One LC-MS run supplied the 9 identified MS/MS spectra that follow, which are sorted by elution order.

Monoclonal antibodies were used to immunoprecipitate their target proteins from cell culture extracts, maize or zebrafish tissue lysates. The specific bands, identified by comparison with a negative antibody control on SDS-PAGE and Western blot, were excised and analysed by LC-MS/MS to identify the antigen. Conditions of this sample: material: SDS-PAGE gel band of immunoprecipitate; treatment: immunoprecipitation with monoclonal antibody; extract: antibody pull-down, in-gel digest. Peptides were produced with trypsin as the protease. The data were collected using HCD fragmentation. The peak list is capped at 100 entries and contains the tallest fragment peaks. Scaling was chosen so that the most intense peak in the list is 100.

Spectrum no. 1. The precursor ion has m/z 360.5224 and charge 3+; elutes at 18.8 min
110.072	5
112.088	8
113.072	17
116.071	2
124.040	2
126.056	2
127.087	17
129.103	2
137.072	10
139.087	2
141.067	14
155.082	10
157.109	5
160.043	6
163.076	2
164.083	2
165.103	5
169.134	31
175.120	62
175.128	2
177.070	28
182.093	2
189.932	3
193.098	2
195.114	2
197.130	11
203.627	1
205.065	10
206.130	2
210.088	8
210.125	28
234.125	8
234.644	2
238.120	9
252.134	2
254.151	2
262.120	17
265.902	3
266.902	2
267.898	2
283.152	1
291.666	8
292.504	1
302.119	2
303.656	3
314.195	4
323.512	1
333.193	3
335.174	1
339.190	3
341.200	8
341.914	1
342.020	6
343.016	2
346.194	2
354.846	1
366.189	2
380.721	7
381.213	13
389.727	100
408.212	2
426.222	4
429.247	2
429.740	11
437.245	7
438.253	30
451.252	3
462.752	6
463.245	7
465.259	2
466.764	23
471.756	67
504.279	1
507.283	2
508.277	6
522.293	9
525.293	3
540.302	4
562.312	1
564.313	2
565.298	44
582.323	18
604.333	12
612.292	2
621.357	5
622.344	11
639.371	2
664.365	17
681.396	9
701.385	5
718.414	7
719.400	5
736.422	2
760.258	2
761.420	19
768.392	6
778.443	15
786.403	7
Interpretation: M[Oxidation]GPPVGGHRR
Match probability: 0.99
Intensity explained: 63% | Protein: Heterogeneous nuclear ribonucleoprotein L (HNRNPL, P14866) | Neutral mass: 1078.545 Da | Order not fixed by the main ion series: H8-R9
Peak assignments:
175.120	y1 +R
234.644	y3²⁺ +HR
582.323	y5 +GG
291.666	y5²⁺
681.396	y6 +V
341.200	y6²⁺
778.443	y7 +P
389.727	y7²⁺
438.253	y8²⁺ +P
292.504	y8³⁺
466.764	y9²⁺ +G
205.065	b2 +M[Oxidation]G
302.119	b3 +P
157.109	y1-H2O
314.195	y2-NH3
451.252	y3-NH3
508.277	y4-NH3
565.298	y5-NH3
283.152	y5-NH3²⁺
664.365	y6-NH3
761.420	y7-NH3
381.213	y7-NH3²⁺
429.740	y8-NH3²⁺
141.067	b2-CH4SO
238.120	b3-CH4SO
335.174	b4-CH4SO
177.070	a2
339.190	precursor-CH4SO³⁺
354.846	precursor-NH3³⁺
127.087	internal-GP-CO
155.082	internal-GP
169.134	internal-PV-CO
195.114	internal-PP
197.130	internal-PV
252.134	internal-GPP
254.151	internal-PVG
408.212	internal-GGHR
604.333	internal-PVGGHR
110.072	imm. H
112.088	imm. R-NH3

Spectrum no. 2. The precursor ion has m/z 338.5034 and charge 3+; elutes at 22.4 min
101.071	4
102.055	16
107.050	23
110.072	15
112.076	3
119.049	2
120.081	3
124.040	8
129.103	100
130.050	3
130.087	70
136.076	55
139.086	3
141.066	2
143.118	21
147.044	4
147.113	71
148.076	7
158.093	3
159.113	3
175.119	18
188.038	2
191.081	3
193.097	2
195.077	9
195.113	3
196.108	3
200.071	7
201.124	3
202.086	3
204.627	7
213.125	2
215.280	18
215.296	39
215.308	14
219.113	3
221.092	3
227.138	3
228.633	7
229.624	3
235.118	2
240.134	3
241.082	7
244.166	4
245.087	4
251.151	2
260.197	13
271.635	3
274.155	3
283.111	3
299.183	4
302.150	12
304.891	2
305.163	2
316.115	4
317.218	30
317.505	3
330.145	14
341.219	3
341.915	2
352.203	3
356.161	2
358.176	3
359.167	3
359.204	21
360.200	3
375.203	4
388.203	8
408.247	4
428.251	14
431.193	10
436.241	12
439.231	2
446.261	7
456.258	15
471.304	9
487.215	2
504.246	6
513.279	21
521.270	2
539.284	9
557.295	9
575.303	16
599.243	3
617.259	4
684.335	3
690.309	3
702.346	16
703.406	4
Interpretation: M[Oxidation]YKEEGLK
Match probability: 0.99
Intensity explained: 48% | Protein: Solute carrier family 25 member 3 (SLC25A3, Q00325) | Neutral mass: 1012.488 Da | Order not fixed by the main ion series: M1-Y2
Peak assignments:
147.113	y1 +K
260.197	y2 +L
317.218	y3 +G
159.113	y3²⁺
446.261	y4 +E
575.303	y5 +E
703.406	y6 +K
352.203	y6²⁺
129.103	y1-H2O
130.087	y1-NH3
428.251	y4-H2O
557.295	y5-H2O
375.203	b3-CH4SO
504.246	b4-CH4SO
690.309	b6-CH4SO
283.111	a2
316.115	internal-EEG
102.055	imm. E
136.076	imm. Y

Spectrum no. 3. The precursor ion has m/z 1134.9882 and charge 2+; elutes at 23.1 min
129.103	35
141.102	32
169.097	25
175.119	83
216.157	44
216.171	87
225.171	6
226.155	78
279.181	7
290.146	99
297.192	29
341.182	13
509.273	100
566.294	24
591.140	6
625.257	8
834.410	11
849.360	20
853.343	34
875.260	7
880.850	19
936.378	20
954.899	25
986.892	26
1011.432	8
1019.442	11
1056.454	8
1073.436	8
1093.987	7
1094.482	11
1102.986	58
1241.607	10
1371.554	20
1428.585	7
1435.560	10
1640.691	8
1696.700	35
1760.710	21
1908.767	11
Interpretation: APKPDGPGGGPGGSHM[Oxidation]GGNYGDDR
Match probability: 0.90
Intensity explained: 72% | Protein: RNA-binding protein FUS (FUS, P35637) | Neutral mass: 2267.962 Da | Order not fixed by the main ion series: A1-P2, P4-D5, P7-G10, P11-M16, G17-N19, Y20-D22
Peak assignments:
175.119	y1 +R
290.146	y2 +D
625.257	y5 +YGD
853.343	y8 +GGN
1435.560	y14
1760.710	y19
880.850	y19²⁺
986.892	y21²⁺ +PD
169.097	b2 +AP
297.192	b3 +K
509.273	b5 +PD
566.294	b6 +G
834.410	b10
936.378	y9-CH4SO
1073.436	y10-CH4SO
1428.585	y15-CH4SO
1696.700	y19-CH4SO
954.899	y21-CH4SO²⁺
279.181	b3-H2O
141.102	a2
1102.986	precursor-CH4SO²⁺
226.155	internal-PK
341.182	internal-KPD

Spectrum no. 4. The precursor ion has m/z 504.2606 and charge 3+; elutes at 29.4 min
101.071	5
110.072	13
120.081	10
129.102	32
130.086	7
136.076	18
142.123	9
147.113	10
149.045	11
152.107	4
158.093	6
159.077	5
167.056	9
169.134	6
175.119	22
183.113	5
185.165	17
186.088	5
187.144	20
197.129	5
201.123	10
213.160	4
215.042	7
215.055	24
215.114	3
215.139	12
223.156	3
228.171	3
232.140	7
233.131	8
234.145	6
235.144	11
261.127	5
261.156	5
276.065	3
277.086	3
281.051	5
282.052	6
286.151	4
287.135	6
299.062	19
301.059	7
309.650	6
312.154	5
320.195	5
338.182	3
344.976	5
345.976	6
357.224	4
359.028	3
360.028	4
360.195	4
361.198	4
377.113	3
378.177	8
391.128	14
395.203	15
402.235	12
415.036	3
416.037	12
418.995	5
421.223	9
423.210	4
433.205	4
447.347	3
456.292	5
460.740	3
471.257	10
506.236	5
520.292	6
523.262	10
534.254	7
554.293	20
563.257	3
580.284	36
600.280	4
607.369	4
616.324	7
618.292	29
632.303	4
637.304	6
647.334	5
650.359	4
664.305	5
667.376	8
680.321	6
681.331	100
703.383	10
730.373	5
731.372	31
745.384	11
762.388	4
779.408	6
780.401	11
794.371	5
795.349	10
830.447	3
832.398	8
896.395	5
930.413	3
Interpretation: KVNEM[Oxidation]IVTGQYGR
Match probability: 0.99
Intensity explained: 44% | Protein: Large ribosomal subunit protein bL21m (MRPL21, Q7Z2W9) | Neutral mass: 1509.760 Da | Order not fixed by the main ion series: K1-V2, N3-E4
Peak assignments:
175.119	y1 +R
232.140	y2 +G
395.203	y3 +Y
523.262	y4 +Q
580.284	y5 +G
681.331	y6 +T
780.401	y7 +V
228.171	b2 +KV
471.257	b4 +NE
618.292	b5 +M[Oxidation]
309.650	b5²⁺
731.372	b6 +I
830.447	b7 +V
158.093	y1-NH3
215.114	y2-NH3
378.177	y3-NH3
506.236	y4-NH3
563.257	y5-NH3
664.305	y6-NH3
762.388	y7-H2O
554.293	b5-CH4SO
600.280	b5-H2O
667.376	b6-CH4SO
703.383	a6
287.135	internal-TGQ
360.195	internal-M[Oxidation]IV
391.128	internal-NEM[Oxidation]
101.071	imm. Q
136.076	imm. Y
Likely also present: LTDC[Carbamidomethyl]VVM[Oxidation]R [z=2] - b2 215.139, y3 421.223, y4 520.292, y5 680.321, y6 795.349, y7 896.395

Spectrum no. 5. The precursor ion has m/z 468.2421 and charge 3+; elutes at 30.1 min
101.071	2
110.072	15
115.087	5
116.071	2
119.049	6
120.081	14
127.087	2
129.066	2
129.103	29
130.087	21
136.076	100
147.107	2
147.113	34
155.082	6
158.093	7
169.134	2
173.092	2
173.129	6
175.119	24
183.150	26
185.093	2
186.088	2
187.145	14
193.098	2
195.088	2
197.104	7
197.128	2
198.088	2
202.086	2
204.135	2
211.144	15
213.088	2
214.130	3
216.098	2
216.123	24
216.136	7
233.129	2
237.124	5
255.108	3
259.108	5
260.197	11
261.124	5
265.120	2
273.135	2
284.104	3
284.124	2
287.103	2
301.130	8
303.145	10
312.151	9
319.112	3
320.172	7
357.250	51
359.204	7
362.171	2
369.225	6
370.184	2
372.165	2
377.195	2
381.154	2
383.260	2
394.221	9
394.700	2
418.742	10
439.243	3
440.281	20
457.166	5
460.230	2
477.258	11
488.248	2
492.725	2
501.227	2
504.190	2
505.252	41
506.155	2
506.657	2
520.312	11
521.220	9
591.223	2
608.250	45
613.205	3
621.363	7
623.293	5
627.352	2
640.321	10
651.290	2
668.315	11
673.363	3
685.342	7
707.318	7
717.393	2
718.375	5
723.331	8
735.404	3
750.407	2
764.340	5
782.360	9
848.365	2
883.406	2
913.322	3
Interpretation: YRGQYNTYPIK
Match probability: 0.99
Intensity explained: 56% | Neutral mass: 1401.704 Da | Order not fixed by the main ion series: Y1-R2
Peak assignments:
147.113	y1 +K
260.197	y2 +I
357.250	y3 +P
520.312	y4 +Y
621.363	y5 +T
735.404	y6 +N
320.172	b2 +YR
377.195	b3 +G
505.252	b4 +Q
668.315	b5 +Y
782.360	b6 +N
883.406	b7 +T
129.103	y1-H2O
130.087	y1-NH3
717.393	y6-H2O
718.375	y6-NH3
359.204	y6-H2O²⁺
303.145	b2-NH3
651.290	b5-NH3
477.258	a4
640.321	a5
158.093	internal-GQ-CO
183.150	internal-PI-CO
186.088	internal-GQ
198.088	internal-NT-H2O
211.144	internal-PI
214.130	internal-RG
216.098	internal-NT
233.129	internal-YP-CO
237.124	internal-TY-CO
261.124	internal-YP
265.120	internal-TY
362.171	internal-TYP
101.071	imm. Q
136.076	imm. Y

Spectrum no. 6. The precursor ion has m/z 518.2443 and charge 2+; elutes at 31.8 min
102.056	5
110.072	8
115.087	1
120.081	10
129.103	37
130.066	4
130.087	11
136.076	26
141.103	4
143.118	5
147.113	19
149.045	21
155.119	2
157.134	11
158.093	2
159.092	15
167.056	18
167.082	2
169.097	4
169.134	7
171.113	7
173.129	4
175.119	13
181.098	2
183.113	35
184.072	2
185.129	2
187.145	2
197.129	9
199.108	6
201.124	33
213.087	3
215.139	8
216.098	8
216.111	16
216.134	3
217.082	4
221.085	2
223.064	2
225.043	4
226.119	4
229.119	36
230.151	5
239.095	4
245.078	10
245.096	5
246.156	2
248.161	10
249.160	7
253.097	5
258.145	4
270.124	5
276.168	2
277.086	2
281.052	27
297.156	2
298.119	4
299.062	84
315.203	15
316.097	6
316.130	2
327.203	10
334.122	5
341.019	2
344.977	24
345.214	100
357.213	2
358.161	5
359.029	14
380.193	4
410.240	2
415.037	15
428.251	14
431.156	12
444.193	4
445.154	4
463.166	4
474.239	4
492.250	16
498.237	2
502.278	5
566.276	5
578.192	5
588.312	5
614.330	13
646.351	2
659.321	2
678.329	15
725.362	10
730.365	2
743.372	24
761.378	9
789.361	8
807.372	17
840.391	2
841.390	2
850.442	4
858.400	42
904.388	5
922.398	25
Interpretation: LDEWM[Oxidation]PTK
Match probability: 0.99
Intensity explained: 47% | Protein: Large ribosomal subunit protein mL39 (MRPL39, Q9NYK5) | Neutral mass: 1034.474 Da | Order not fixed by the main ion series: none
Peak assignments:
147.113	y1 +K
248.161	y2 +T
345.214	y3 +P
492.250	y4 +M[Oxidation]
678.329	y5 +W
807.372	y6 +E
922.398	y7 +D
229.119	b2 +LD
358.161	b3 +E
129.103	y1-H2O
130.087	y1-NH3
230.151	y2-H2O
327.203	y3-H2O
428.251	y4-CH4SO
474.239	y4-H2O
614.330	y5-CH4SO
743.372	y6-CH4SO
789.361	y6-H2O
858.400	y7-CH4SO
904.388	y7-H2O
201.124	a2
431.156	internal-DEW
445.154	internal-EWM[Oxidation]-H2O
463.166	internal-EWM[Oxidation]
578.192	internal-DEWM[Oxidation]
102.056	imm. E
159.092	imm. W

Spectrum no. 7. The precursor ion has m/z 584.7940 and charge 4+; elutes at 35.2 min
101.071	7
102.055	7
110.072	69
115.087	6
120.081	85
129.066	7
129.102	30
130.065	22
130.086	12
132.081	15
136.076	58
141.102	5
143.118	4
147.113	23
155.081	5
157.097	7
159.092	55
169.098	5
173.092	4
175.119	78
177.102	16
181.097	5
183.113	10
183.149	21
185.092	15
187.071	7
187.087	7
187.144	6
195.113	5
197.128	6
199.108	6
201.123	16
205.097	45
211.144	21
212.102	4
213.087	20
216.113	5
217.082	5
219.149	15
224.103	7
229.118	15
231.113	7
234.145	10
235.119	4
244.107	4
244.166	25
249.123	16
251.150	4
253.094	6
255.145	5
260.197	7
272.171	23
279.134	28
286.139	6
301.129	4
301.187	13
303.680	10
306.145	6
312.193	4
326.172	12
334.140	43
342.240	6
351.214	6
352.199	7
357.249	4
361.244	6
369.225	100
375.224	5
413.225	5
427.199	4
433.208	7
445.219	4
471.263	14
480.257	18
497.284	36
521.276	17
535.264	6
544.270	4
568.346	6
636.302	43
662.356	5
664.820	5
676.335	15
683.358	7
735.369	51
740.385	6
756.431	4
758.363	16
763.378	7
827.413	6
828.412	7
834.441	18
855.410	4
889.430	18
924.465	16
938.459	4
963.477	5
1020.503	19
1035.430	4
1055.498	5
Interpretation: IPDPPKHEHYPTPSGWQPPR
Match probability: 0.99
Intensity explained: 37% | Protein: Large ribosomal subunit protein mL49 (MRPL49, Q13405) | Neutral mass: 2335.147 Da | Order not fixed by the main ion series: I1-P2, P4-T12
Peak assignments:
175.119	y1 +R
272.171	y2 +P
369.225	y3 +P
497.284	y4 +Q
683.358	y5 +W
740.385	y6 +G
827.413	y7 +S
924.465	y8 +P
211.144	b2 +IP
326.172	b3 +D
255.145	y2-NH3
351.214	y3-H2O
352.199	y3-NH3
480.257	y4-NH3
183.149	a2
286.139	internal-TPS
101.071	imm. Q
102.055	imm. E
110.072	imm. H
136.076	imm. Y
159.092	imm. W

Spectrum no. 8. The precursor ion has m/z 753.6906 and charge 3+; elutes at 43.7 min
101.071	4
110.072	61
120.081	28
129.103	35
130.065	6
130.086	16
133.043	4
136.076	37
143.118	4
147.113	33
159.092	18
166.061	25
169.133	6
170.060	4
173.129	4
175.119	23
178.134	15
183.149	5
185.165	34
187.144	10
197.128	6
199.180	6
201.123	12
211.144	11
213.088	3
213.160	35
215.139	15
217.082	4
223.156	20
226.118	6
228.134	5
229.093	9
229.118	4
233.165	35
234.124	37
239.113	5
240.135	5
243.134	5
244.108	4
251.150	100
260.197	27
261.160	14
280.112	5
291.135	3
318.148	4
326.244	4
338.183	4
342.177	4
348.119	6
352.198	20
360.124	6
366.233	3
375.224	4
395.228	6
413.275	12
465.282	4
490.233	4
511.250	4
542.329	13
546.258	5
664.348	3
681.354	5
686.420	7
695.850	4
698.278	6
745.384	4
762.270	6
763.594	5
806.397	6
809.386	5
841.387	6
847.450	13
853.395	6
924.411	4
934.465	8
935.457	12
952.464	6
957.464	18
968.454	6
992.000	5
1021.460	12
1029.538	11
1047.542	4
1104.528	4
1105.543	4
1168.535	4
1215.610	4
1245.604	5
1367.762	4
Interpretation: LHTLVTEHC[Carbamidomethyl]FPDM[Oxidation]TWDIK
Match probability: 0.99
Intensity explained: 41% | Protein: Large ribosomal subunit protein mL45 (MRPL45, Q9BRJ2) | Neutral mass: 2258.050 Da | Order not fixed by the main ion series: L1-H2, V5-C9, M13-W15
Peak assignments:
147.113	y1 +K
260.197	y2 +I
375.224	y3 +D
809.386	y6 +M[Oxidation]TW
924.411	y7 +D
1021.460	y8 +P
1168.535	y9 +F
251.150	b2 +LH
352.198	b3 +T
465.282	b4 +L
129.103	y1-H2O
130.086	y1-NH3
745.384	y6-CH4SO
957.464	y8-CH4SO
1104.528	y9-CH4SO
223.156	a2
360.124	internal-PDM[Oxidation]
110.072	imm. H
120.081	imm. F
133.043	imm. C(cam)
159.092	imm. W

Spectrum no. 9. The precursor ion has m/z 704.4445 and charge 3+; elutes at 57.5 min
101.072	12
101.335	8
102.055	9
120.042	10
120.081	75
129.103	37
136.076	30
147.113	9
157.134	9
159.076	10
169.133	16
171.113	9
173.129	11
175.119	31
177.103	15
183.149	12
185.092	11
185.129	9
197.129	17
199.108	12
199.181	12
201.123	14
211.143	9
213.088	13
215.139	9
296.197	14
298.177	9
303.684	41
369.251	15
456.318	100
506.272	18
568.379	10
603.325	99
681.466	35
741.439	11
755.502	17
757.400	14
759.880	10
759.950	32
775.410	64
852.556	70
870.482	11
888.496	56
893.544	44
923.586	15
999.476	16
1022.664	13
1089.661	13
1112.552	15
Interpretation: AKLAAIIPDPVVAPSIVPVLK
Match probability: 0.90
Intensity explained: 35% | Protein: Cleavage stimulation factor subunit 3 (CSTF3, Q12996) | Neutral mass: 2110.312 Da | Order not fixed by the main ion series: A1-I6, P8-D9, P10-V11, S15-V17, P18-L20
Peak assignments:
147.113	y1 +K
456.318	y4 +PVL
755.502	y7 +SIV
852.556	y8 +P
923.586	y9 +A
1022.664	y10 +V
568.379	b6
681.466	b7 +I
893.544	b9 +PD
1089.661	b11 +PV
129.103	y1-H2O
369.251	y7-H2O²⁺
296.197	b3-NH3
298.177	internal-PSI
Likely also present: LSIQDNNVDLILATPPFSR [z=3] - y1 175.119, b2 201.123, y4 506.272, y5 603.325, y7 775.410, y8 888.496, b9 999.476, b10 1112.552